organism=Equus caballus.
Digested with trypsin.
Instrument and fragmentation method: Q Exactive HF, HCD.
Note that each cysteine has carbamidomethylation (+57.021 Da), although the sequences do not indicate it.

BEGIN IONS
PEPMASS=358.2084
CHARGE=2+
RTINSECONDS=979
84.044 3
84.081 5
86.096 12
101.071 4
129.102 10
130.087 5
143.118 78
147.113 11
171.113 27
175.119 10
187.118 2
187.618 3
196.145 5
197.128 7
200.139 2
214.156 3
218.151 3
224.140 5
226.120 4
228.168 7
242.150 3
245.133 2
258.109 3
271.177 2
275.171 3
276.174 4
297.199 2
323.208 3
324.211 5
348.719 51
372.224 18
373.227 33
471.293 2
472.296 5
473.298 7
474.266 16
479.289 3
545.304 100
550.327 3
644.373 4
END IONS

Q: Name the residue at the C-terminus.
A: Residue: arginine (R).

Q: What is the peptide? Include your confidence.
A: {"AVADAIR": "85%", "other": "15%"}

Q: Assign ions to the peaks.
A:
| m/z | ion |
|---|---|
| 86.096 | immonium L/I |
| 143.118 | a2 |
| 171.113 | b2 |
| 175.119 | y1 |
| 214.156 | a3 |
| 224.140 | b3-H2O |
| 242.150 | b3 |
| 258.109 | int. ADA |
| 271.177 | y2-NH3 |
| 474.266 | y4 |
| 545.304 | y5 |
| 644.373 | y6 |

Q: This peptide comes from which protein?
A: T-complex protein 1 subunit delta (CCT4, F6Z6Q7), residues 43 to 49.